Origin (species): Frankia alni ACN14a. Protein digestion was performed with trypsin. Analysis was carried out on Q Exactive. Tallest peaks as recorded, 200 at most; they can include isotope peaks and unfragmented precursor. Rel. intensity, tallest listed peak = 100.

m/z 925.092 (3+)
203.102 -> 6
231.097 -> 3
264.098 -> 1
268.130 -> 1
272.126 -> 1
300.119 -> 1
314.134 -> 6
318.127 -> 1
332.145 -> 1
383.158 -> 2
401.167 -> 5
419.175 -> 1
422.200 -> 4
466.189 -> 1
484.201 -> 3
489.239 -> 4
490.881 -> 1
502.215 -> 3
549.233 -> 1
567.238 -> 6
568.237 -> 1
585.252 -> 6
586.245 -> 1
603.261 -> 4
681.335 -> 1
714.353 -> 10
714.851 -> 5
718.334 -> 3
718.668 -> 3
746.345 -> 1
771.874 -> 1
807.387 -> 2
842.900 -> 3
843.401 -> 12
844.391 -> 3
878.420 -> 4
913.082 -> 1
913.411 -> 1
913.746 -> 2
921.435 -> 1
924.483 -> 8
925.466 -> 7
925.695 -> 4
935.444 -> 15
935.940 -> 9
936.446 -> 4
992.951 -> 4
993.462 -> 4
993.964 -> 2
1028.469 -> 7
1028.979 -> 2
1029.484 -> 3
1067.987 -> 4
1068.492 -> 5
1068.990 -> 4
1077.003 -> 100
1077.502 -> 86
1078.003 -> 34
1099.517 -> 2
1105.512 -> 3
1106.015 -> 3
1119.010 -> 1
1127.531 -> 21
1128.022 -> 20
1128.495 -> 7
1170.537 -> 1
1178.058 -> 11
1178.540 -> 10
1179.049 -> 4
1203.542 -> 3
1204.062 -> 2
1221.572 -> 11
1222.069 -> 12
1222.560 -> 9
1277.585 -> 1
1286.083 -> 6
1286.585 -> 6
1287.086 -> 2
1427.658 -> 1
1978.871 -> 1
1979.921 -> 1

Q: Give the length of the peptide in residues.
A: 30 residues long.

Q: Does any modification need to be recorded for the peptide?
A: No, there is none to report.

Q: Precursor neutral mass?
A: 2772.254 Da, obtained as 3 × (m/z − 1.00728).

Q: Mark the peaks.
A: b2 at 203.102, int(TE) at 231.097, int(TES-H2O) at 300.119, b3-H2O at 314.134, int(TES) at 318.127, b3 at 332.145, b4-H2O at 401.167, b4 at 419.175, y9 2+ at 422.200, y5 at 489.239, b5-H2O at 502.215, b6-H2O at 603.261, y16 2+ at 714.353, y16 2+ M+1 at 714.851, b7 at 718.334, y8 at 746.345, y17 2+ at 771.874, y18 2+ at 807.387, y19 2+ at 842.900, y9 at 843.401, y20 2+ at 878.420, y21 2+ at 935.444, y21 2+ M+1 at 935.940, y21 2+ M+2 at 936.446, y22 2+ at 992.951, y12 at 1028.469, y24-H2O 2+ at 1067.987, y24-H2O 2+ M+1 at 1068.492, y24-H2O 2+ M+2 at 1068.990, y24 2+ at 1077.003, y24 2+ M+1 at 1077.502, y24 2+ M+2 at 1078.003, y13 at 1099.517, y25-NH3 2+ at 1119.010, y25 2+ at 1127.531, y14 at 1170.537, y26 2+ at 1178.058, b26 2+ at 1178.540, b26 2+ M+1 at 1179.049, y27 2+ at 1221.572, y27 2+ M+1 at 1222.069, y28-NH3 2+ at 1277.585, y28 2+ at 1286.083, y28 2+ M+1 at 1286.585, y28 2+ M+2 at 1287.086

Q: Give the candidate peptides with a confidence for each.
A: TTESTTPADNAAADRTAAGGAPAGEAGADR
Confidence: 0.99

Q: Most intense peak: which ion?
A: m/z: 1077.003 | Ion: y24 2+ | Description: the last 24 residues (PADNAAADRTAAGGAPAGEAGADR), charge 2+

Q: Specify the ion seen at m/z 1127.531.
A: m/z 1127.531 is assigned as y25 2+, that is, the last 25 residues (TPADNAAADRTAAGGAPAGEAGADR), charge 2+.

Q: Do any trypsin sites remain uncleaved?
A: missed=1; after R15.

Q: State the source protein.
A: Enoyl-CoA hydratase/isomerase (FRAAL4713, Q0RGN3), residues 2 to 31.